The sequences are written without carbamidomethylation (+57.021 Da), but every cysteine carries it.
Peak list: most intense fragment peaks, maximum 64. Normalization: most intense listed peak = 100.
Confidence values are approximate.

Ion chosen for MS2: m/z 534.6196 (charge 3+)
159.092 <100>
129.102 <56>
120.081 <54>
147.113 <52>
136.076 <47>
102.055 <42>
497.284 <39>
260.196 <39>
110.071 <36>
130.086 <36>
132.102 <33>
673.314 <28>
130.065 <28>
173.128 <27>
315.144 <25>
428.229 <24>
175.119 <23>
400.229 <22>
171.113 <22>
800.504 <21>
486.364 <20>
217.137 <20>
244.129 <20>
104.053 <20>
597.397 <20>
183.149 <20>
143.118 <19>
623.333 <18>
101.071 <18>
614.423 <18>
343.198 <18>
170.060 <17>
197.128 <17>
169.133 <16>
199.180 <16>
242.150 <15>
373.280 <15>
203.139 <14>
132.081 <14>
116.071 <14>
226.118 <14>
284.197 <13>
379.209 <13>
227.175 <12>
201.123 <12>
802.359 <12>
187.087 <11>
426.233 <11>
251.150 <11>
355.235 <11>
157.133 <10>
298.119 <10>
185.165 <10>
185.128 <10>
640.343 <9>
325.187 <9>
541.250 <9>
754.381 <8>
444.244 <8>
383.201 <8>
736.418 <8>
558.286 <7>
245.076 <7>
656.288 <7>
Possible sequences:
#1 KDVTNDEWQLIIK: 99%
Mods: none | Elemental formula: C72H116N18O23 | Error: -5.7 ppm | Share of listed intensity explained: 45% | Protein: Eukaryotic translation initiation factor 5B (NCU05270, Q7S829) | Organism: Neurospora crassa | Precursor neutral mass: 1600.837 Da
Ion assignments:
- y1 +K, 147.113
- y2 +I, 260.196
- y3 +I, 373.280
- y4 +L, 486.364
- y5 +Q, 614.423
- y6 +W, 800.504
- b2 +KD, 244.129
- b3 +V, 343.198
- b4 +T, 444.244
- b5 +N, 558.286
- b6 +D, 673.314
- b7 +E, 802.359
- y1-H2O, 129.102
- y1-NH3, 130.086
- y5-NH3, 597.397
- b2-H2O, 226.118
- b3-H2O, 325.187
- b4-H2O, 426.233
- b6-NH3, 656.288
- internal QLI, 355.235
- internal WQL, 428.229
- imm(Q), 101.071
- imm(E), 102.055
- imm(W), 159.092

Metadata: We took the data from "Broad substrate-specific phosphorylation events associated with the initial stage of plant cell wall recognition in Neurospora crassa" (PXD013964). The sample was obtained from Neurospora crassa. Sample conditions: strain: FGSC 2489; genotype: wild type; medium: Vogel's salts, pre-grown on 2% sucrose; treatment: glucomannodextrins; dose: 2 mM; time: 2 minute. The proteins underwent trypsin digestion. Spectra were acquired on Q Exactive.